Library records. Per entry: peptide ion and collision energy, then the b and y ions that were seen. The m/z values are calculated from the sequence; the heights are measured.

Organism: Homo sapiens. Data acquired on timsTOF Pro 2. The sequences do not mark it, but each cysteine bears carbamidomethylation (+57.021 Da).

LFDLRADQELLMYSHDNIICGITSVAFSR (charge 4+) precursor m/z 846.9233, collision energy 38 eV
(480.251,21) b8^2+
(480.257,44) y4
(544.772,53) b9^2+
(549.274,63) y10^2+
(579.325,100) y5
(666.357,48) y6
(767.405,27) y7
(845.422,10) y15^2+
(848.424,50) b14^2+
(937.510,51) y9
(1031.489,64) b17^2+
(1088.031,45) b18^2+
(1088.537,21) b9
(1097.541,24) y10
(1144.573,10) b19^2+
(1253.099,19) b21^2+
(1314.705,10) b11

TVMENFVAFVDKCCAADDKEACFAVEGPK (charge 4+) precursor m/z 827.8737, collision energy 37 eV
(201.123,42) b2
(301.187,15) y3
(430.230,100) y4
(529.298,36) y5
(618.308,15) y11^2+
(907.434,44) y8
(1028.450,36) y18^2+
(1037.439,82) b18^2+
(1107.514,36) y10
(1135.498,63) y20^2+
(1209.032,48) y21^2+

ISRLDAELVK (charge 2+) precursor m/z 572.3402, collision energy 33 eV
(246.181,30) y2
(357.224,35) b3
(359.265,25) y3
(470.309,10) b4
(559.345,12) y5
(585.336,50) b5
(656.373,28) b6
(674.372,19) y6
(785.415,100) b7
(787.456,16) y7
(898.499,46) b8
(997.568,61) b9

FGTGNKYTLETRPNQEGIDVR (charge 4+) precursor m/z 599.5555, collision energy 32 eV
(274.187,52) y2
(306.145,27) b3
(389.214,27) y3
(556.275,10) b10^2+
(559.320,12) y5
(592.313,46) y10^2+
(642.836,23) y11^2+
(684.849,24) b12^2+
(688.362,25) y6
(707.358,37) y12^2+
(814.424,10) y14^2+
(869.415,12) b8
(895.955,69) y15^2+
(960.003,100) y16^2+
(1111.542,25) b10

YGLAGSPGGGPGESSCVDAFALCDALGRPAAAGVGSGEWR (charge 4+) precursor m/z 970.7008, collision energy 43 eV
(334.176,11) b3
(361.198,11) y2
(405.213,29) b4
(547.262,12) y4
(549.267,88) b6
(579.289,37) y12^2+
(634.294,24) y5
(657.339,54) y13^2+
(685.850,34) y14^2+
(691.316,27) y6
(742.392,64) y15^2+
(760.362,46) b9
(777.910,22) y16^2+
(835.424,30) y17^2+
(847.406,22) y8
(914.437,47) b11
(915.439,100) y18^2+
(918.443,52) y9
(971.458,50) b12
(971.981,14) y19^2+
(1007.500,98) y20^2+
(1060.517,11) y11
(1081.034,49) y21^2+
(1100.501,13) b13
(1157.570,26) y12
(1174.066,59) y23^2+
(1223.600,62) y24^2+
(1303.616,28) y25^2+
(1370.692,11) y14
(1434.595,28) b16
(1532.206,56) y30^2+

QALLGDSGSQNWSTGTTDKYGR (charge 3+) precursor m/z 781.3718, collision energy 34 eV
(313.187,72) b3
(426.271,92) b4
(638.326,74) y5
(685.352,45) b7
(872.898,98) y16^2+
(897.442,51) y8
(930.411,62) y17^2+
(958.922,100) y18^2+
(1015.464,28) y19^2+
(1072.006,100) y20^2+
(1085.522,79) y10
(1107.525,98) y21^2+

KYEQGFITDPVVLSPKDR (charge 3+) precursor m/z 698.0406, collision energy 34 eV
(301.666,100) y5^2+
(407.743,60) y7^2+
(421.208,33) b3
(484.248,67) b8^2+
(505.803,96) y9^2+
(515.294,26) y4
(590.288,11) b10^2+
(602.326,70) y5
(606.288,24) b5
(613.841,55) y11^2+
(670.383,22) y12^2+
(715.410,67) y6
(753.357,70) b6
(814.478,79) y7
(866.441,48) b7
(913.547,11) y8
(982.510,34) y17^2+
(1010.599,35) y9
(1082.515,13) b9
(1226.674,14) y11
(1278.636,24) b11
(1377.705,43) b12

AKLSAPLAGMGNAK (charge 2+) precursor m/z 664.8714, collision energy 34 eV
(471.293,61) b5
(577.276,61) y6
(648.313,17) y7
(761.397,100) y8
(858.450,53) y9
(929.487,46) y10
(997.550,31) b11
(1016.519,65) y11
(1129.603,12) y12

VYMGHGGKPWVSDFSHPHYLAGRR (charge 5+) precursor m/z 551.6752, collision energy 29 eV
(263.139,21) b2
(331.220,9) y2
(368.217,22) y6^2+
(388.242,5) y3
(394.180,27) b3
(436.746,100) y7^2+
(485.272,18) y8^2+
(553.802,39) y9^2+
(572.363,29) y5
(597.318,30) y10^2+
(670.852,21) y11^2+
(728.366,25) y12^2+
(735.426,16) y6
(771.882,17) y13^2+
(821.416,8) y14^2+
(830.398,4) b8
(872.485,8) y7
(962.982,4) y16^2+
(969.538,8) y8
(1055.540,4) y18^2+
(1084.051,32) y19^2+

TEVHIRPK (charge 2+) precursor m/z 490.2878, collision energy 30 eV
(231.098,100) b2
(400.267,59) y3
(513.351,91) y4
(650.410,66) y5
(736.410,87) b6
(749.478,48) y6
(878.521,40) y7